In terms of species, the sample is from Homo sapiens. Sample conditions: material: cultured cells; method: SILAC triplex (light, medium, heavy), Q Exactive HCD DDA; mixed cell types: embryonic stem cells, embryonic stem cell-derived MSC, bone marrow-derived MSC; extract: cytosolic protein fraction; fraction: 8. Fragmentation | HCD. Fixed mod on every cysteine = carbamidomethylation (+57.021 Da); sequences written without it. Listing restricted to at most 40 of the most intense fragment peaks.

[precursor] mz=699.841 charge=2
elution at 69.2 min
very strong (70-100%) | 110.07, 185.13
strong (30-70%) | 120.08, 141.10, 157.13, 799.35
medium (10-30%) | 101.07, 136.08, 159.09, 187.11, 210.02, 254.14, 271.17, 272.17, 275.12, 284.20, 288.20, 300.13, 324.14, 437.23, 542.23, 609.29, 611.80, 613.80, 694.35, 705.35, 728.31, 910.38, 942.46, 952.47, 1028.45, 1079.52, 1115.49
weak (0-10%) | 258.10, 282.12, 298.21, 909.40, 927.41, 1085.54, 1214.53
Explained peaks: 300.13 [y3 +HSG], 542.23 [y5 +NQ], 728.31 [y6 +W], 799.35 [y7 +A], 927.41 [y8 +Q], 1028.45 [y9 +T], 1115.49 [y10 +S], 185.13 [b2 +IA], 284.20 [b3 +V], 282.12 [y3-H2O], 909.40 [y8-H2O], 910.38 [y8-NH3], 157.13 [a2], 187.11 [internal VS], 101.07 [Q immonium], 110.07 [H immonium], 159.09 [W immonium]
Potential peptides: {"IAVSTQAWNQHSG": "very high"}
Calculated monoisotopic mass: 1397.6688 Da; Explained intensity: 58%; Bond coverage: 8 of 12; From protein: Double-stranded RNA-specific adenosine deaminase (ADAR, P55265); Position in protein: 197-209; Neutral mass: 1397.667 Da; Residues whose order the peaks leave open: I1-A2, N9-Q10, H11-G13